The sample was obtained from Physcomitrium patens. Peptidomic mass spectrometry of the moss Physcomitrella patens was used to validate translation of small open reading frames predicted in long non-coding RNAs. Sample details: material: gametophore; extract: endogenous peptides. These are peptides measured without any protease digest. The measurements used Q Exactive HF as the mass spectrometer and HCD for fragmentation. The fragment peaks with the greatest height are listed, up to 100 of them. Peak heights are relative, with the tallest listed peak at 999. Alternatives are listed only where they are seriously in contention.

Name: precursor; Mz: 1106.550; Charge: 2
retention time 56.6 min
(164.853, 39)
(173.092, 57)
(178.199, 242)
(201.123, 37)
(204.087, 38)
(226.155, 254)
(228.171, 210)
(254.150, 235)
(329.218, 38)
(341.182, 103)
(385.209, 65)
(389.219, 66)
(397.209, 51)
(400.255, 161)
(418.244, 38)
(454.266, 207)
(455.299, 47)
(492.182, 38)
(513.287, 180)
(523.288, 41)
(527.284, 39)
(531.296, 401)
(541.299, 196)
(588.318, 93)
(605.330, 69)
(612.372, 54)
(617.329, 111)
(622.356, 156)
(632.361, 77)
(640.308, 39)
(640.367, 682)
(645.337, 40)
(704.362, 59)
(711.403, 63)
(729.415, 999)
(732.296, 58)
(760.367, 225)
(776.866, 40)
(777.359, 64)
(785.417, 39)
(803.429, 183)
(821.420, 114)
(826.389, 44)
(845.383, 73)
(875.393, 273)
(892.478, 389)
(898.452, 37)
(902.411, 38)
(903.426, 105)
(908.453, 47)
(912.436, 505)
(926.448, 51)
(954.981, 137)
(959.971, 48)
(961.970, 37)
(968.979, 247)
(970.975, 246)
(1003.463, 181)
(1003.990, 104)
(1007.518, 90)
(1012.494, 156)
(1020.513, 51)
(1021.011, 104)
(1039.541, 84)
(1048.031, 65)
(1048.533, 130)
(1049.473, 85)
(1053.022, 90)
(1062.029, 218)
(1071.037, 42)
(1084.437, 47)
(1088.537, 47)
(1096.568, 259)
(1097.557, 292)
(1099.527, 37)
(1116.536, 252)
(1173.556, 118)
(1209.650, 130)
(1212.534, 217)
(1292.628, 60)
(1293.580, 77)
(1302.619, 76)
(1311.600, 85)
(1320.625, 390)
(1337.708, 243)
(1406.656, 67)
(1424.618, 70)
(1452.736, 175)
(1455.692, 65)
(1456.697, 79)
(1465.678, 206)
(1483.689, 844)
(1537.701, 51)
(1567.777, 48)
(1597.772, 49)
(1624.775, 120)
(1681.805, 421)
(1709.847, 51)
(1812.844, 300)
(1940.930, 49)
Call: ATVKMGGDDGALGFYPKDISVA
Chance of being right: 0.99
Runners-up: none
Calculated monoisotopic mass: 2211.0882 Da | Explained intensity: 75% | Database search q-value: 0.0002 | Precursor neutral mass: 2211.085 Da | Order not shown by the fragments: G10-A11, K17-D18
Ions assigned: 632.361 -> y6; 729.415 -> y7; 892.478 -> y8; 1039.541 -> y9; 1096.568 -> y10; 1209.650 -> y11; 605.330 -> y11^2+; 1337.708 -> y13; 1452.736 -> y14; 1567.777 -> y15; 1624.775 -> y16; 1681.805 -> y17; 1812.844 -> y18; 1940.930 -> y19; 970.975 -> y19^2+; 1020.513 -> y20^2+; 1071.037 -> y21^2+; 173.092 -> b2; 400.255 -> b4; 531.296 -> b5; 588.318 -> b6; 645.337 -> b7; 760.367 -> b8; 875.393 -> b9; 1116.536 -> b12; 1173.556 -> b13; 1320.625 -> b14; 1483.689 -> b15; 912.436 -> b18^2+; 968.979 -> b19^2+; 1012.494 -> b20^2+; 1062.029 -> b21^2+; 711.403 -> y7-H2O; 961.970 -> y19-H2O^2+; 254.150 -> b3-H2O; 513.287 -> b5-H2O; 1302.619 -> b14-H2O; 1465.678 -> b15-H2O; 903.426 -> b18-H2O^2+; 959.971 -> b19-H2O^2+; 1003.990 -> b20-NH3^2+; 1053.022 -> b21-H2O^2+; 1088.537 -> a12; 1292.628 -> a14; 1455.692 -> a15; 201.123 -> int TV; 226.155 -> int PK; 228.171 -> int VK; 329.218 -> int TVK; 341.182 -> int PKD; 389.219 -> int YPK; 454.266 -> int PKDI; 541.299 -> int PKDIS; 640.367 -> int PKDISV; 1021.011 -> y20^2+ iso1; 1456.697 -> a15 iso1